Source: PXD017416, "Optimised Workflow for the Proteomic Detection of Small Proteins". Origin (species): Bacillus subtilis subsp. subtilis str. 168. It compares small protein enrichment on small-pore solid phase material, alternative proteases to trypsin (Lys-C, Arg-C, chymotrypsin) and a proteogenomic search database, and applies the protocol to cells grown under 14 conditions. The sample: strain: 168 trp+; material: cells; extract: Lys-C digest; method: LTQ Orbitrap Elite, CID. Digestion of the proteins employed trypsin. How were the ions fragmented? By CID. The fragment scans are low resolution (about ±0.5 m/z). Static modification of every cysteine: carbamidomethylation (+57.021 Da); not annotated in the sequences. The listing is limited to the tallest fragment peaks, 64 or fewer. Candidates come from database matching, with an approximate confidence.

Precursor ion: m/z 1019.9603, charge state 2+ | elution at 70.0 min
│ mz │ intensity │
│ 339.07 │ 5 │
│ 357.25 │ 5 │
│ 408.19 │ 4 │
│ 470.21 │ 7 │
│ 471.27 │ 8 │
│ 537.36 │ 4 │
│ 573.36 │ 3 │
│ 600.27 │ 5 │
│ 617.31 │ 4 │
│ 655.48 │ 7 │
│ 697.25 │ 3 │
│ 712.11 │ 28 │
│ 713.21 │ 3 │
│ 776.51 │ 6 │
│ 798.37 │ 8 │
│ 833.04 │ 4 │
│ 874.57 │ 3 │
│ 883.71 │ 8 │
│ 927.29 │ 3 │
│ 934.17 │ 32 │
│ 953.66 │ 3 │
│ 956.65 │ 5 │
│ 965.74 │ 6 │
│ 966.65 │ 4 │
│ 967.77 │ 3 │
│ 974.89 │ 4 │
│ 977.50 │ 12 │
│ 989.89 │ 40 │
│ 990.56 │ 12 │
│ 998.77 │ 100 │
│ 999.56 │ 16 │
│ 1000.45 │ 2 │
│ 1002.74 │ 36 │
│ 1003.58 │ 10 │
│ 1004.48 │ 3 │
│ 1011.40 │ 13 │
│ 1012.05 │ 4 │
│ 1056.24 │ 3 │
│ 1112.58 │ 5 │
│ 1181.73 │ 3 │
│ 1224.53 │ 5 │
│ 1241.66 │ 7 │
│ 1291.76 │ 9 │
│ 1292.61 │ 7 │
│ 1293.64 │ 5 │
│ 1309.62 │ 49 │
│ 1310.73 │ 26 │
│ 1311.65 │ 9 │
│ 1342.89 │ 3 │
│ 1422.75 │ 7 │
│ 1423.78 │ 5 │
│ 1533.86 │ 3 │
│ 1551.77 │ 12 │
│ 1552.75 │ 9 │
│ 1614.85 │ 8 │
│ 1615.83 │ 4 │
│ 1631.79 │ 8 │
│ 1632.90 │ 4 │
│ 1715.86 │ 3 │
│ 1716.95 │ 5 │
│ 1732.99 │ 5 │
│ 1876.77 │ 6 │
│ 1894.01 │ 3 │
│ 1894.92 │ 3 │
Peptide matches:
- [Carbamyl]-ETTIEIPREETCETCK, highly likely
Formula: C81H135N23O34S2; Calculated mass: 2037.8983 Da; Precursor error: +3.8 ppm; Share of listed intensity explained: 45%; Bonds covered: 11 of 15; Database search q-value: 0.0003; From protein: Chaperone protein DnaJ (dnaJ, P17631); Residues: 134-149; Organism: Bacillus subtilis; Measured neutral mass: 2037.906 Da
Peaks accounted for:
408.19 → y3
537.36 → y4
697.25 → y5
798.37 → y6
927.29 → y7
1309.62 → y10
655.48 → y10(2+)
1422.75 → y11
712.11 → y11(2+)
1551.77 → y12
776.51 → y12(2+)
833.04 → y13(2+)
883.71 → y14(2+)
934.17 → y15(2+)
617.31 → b5
1112.58 → b9
1241.66 → b10
1631.79 → b13
1533.86 → y12-H2O
357.25 → b3-H2O
470.21 → b4-H2O
471.27 → b4-NH3
600.27 → b5-NH3
1614.85 → b13-NH3
1715.86 → b14-NH3
1310.73 → y10 13C
1423.78 → y11 13C
1552.75 → y12 13C
1615.83 → b13-NH3 13C
1632.90 → b13 13C